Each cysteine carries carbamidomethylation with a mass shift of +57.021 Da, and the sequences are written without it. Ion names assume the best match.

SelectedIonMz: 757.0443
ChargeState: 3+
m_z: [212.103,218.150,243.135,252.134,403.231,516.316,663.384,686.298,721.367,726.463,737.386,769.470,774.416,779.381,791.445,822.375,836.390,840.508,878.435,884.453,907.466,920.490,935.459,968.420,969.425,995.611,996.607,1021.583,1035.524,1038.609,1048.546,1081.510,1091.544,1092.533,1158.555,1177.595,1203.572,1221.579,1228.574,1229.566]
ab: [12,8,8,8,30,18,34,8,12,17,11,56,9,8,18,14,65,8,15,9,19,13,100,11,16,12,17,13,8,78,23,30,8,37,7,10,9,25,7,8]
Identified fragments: none made
Rank 1: no peptide assigned
Observed mass: 2268.111 Da

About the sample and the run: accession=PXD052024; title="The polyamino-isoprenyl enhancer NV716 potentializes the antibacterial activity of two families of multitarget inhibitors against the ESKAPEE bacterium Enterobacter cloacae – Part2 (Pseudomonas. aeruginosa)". Sample origin: Pseudomonas aeruginosa BWHPSA046. Sample conditions: strain: PAO1; material: total cell lysate; extract: streptavidin enrichment of desthiobiotin-clicked proteins. Digestion protease: trypsin. Data were collected on Q Exactive Plus. The software merged each recognised isotope cluster into one peak at charge 1.